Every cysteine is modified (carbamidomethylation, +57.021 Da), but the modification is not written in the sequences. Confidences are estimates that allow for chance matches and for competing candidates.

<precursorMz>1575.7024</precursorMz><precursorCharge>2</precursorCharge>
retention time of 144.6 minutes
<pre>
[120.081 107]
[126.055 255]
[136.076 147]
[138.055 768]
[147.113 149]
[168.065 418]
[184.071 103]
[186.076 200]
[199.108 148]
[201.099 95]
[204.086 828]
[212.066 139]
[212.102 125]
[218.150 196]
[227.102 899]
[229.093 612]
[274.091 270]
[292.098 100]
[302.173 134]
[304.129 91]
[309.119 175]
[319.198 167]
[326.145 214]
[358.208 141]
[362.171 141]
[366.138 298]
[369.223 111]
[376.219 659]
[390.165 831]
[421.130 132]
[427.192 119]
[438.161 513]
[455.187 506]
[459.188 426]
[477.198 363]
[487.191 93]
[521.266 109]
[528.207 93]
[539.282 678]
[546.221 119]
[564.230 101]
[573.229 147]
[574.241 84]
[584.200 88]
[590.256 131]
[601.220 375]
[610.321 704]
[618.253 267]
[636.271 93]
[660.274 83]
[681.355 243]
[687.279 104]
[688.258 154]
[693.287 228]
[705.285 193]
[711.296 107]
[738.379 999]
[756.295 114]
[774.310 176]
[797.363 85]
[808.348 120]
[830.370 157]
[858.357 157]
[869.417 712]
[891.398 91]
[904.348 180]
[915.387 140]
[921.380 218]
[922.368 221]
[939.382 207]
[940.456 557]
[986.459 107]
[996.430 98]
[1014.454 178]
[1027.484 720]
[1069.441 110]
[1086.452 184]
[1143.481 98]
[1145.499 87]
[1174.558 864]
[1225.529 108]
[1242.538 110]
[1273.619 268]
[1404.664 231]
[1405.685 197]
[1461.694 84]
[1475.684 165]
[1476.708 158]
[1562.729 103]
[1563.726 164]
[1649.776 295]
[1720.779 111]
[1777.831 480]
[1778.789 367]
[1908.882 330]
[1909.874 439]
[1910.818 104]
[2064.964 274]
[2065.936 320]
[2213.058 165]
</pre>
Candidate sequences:
  NNPEYSSFFGVMGASSAMVFSAMGAAYGTAK [very high, 99%]
Mods: none
Elemental formula: C139H204N34O44S3
Theoretical neutral mass: 3149.3933 Da
Mass error: -1.0 ppm
Matched intensity: 69%
Backbone bonds with an ion: 28 of 30
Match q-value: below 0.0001
Neutral mass: 3149.390 Da
Stretches of unproven order: S7-F8
Peak labels: imm(F) at 120.081, imm(Y) at 136.076, y1 at 147.113, int. PE-CO at 199.108, a2 at 201.099, b2-NH3 at 212.066, int. NP at 212.102, y2 at 218.150, int. PE at 227.102, b2 at 229.093, y3-NH3 at 302.173, b3-NH3 at 309.119, y3 at 319.198, b3 at 326.145, y4-H2O at 358.208, y4 at 376.219, int. PEY at 390.165, a4 at 427.192, b4-NH3 at 438.161, b4 at 455.187, int. PEYS at 477.198, y5-H2O at 521.266, y5 at 539.282, int. PEYSS at 564.230, a5 at 590.256, b5-NH3 at 601.220, y6 at 610.321, b5 at 618.253, y7 at 681.355, b6-H2O at 687.279, b6-NH3 at 688.258, b6 at 705.285, int. PEYSSF at 711.296, y8 at 738.379, b7-H2O at 774.310, y9 at 869.417, b8-H2O at 921.380, b8-NH3 at 922.368, b8 at 939.382, y10 at 940.456, y11 at 1027.484, b9-NH3 at 1069.441, b9 at 1086.452, b10 at 1143.481, y12 at 1174.558, b11-NH3 at 1225.529, b11 at 1242.538, y13 at 1273.619, y14 at 1404.664, y15 at 1475.684, y16 at 1562.729, y16+i at 1563.726, y17 at 1649.776, y18 at 1720.779, y19 at 1777.831, y20 at 1908.882, y20+i at 1909.874, y22 at 2064.964

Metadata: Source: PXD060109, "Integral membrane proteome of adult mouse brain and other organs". Biological source: Mus musculus. Recorded for this sample: genotype: wild type; material: forebrain; extract: integral membrane fraction (carbonate-extracted); time: adult. Digest: trypsin.